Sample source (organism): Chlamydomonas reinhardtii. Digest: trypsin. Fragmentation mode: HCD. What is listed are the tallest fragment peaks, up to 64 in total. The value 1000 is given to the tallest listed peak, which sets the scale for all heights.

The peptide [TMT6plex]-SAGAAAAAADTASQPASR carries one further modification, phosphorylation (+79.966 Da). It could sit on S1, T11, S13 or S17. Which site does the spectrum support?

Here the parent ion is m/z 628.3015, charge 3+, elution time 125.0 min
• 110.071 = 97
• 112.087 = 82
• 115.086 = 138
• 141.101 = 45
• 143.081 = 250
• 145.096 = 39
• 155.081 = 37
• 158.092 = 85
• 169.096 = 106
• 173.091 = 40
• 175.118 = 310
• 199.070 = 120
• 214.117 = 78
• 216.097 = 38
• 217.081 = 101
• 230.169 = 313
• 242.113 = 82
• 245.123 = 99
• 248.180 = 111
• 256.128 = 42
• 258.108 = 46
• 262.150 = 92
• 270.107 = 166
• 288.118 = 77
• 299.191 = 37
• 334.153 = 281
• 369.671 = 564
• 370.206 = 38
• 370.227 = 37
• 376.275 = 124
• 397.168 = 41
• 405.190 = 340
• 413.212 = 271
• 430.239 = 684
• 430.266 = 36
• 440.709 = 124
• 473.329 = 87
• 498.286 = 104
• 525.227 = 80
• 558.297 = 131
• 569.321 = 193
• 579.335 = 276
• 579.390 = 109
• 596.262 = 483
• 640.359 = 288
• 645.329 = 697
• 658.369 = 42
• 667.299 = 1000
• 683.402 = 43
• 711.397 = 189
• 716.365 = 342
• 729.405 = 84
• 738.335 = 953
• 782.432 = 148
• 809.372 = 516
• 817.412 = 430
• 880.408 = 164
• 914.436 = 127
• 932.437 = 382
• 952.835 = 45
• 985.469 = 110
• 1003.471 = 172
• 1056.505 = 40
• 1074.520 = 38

Localization to S1 is in line with b5 at 667.299, b6 at 738.335 and b7 at 809.372; localization to T11 is not. What is seen for y6 at 645.329, b5 at 667.299 and b6 at 738.335 fits S1 and does not fit S13. A fit to y6 at 645.329, b5 at 667.299 and b6 at 738.335 is obtained with S1 and not with S17. The modification sits at S1, so the peptide is [TMT6plex]-S[Phospho]AGAAAAAADTASQPASR.

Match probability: 99%
Matched peaks: 112.087 (imm. R-NH3), 115.086 (int AA-CO), 141.101 (int PA-CO), 143.081 (int AA), 145.096 (int TA-CO), 155.081 (int TA-H2O), 158.092 (y1-NH3), 169.096 (int PA), 173.091 (int TA), 175.118 (y1), 199.070 (int DT-H2O), 214.117 (int AAA), 216.097 (int SQ), 217.081 (int DT), 230.169 (whole tag), 245.123 (y2-NH3), 256.128 (int PAS), 258.108 (int AAD), 262.150 (y2), 270.107 (int ADT-H2O), 288.118 (int ADT), 370.227 (b2-H3PO4), 397.168 (b1), 413.212 (y4-NH3), 430.239 (y4), 498.286 (b4-H3PO4), 525.227 (b3), 558.297 (y5), 569.321 (b5-H3PO4), 596.262 (b4), 640.359 (b6-H3PO4), 645.329 (y6), 667.299 (b5), 711.397 (b7-H3PO4), 716.365 (y7), 738.335 (b6), 782.432 (b8-H3PO4), 809.372 (b7), 817.412 (y8), 880.408 (b8), 914.436 (y9-H2O), 932.437 (y9), 985.469 (y10-H2O), 1003.471 (y10), 1056.505 (y11-H2O), 1074.520 (y11)